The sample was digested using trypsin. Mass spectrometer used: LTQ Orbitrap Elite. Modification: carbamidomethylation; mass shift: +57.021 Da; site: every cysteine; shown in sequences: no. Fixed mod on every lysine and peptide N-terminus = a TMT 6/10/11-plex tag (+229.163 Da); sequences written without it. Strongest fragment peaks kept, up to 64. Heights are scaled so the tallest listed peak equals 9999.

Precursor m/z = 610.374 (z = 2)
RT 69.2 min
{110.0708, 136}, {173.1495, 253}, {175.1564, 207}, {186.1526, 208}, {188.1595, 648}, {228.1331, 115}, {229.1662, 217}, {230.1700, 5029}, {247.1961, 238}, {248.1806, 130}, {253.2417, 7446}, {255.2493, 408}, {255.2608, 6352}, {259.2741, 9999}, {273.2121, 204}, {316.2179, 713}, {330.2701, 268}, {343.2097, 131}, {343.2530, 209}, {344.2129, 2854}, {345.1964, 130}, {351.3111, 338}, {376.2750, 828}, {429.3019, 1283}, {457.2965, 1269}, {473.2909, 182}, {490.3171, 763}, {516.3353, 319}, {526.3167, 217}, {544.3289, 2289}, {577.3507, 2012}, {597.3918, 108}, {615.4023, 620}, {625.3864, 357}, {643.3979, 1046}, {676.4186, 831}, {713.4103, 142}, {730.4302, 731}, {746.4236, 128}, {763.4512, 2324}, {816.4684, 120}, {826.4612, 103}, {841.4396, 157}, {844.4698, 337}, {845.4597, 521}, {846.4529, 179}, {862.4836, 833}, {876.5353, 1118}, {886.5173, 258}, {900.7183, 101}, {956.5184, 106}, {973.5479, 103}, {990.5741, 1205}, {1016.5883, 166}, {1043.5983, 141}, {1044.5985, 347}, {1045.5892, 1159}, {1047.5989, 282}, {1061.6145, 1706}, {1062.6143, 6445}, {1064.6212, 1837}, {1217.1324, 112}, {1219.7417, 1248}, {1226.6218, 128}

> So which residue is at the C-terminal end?
Lysine [K].

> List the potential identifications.
NISVSNK, 99%

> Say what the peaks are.
- intact tag, 230.1700
- b1, 344.2129
- y5, 763.4512
- b3, 544.3289
- y3, 577.3507
- a2, 429.3019
- b2, 457.2965
- parent, 1219.7417
- y6, 876.5353
- b4, 643.3979
- y4, 676.4186
- y1, 376.2750
- y2, 490.3171
- b5, 730.4302
- a1, 316.2179
- a4, 615.4023
- b4-H2O, 625.3864
- b6, 844.4698
- a3, 516.3353
- b3-H2O, 526.3167
- y2-NH3, 473.2909
- y5-NH3, 746.4236
- b6-H2O, 826.4612

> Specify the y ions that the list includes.
y1, y2, y3, y4, y5 and y6.

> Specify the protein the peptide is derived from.
Translationally-controlled tumor protein homolog (TCTP, G9G141), residues 35 to 41.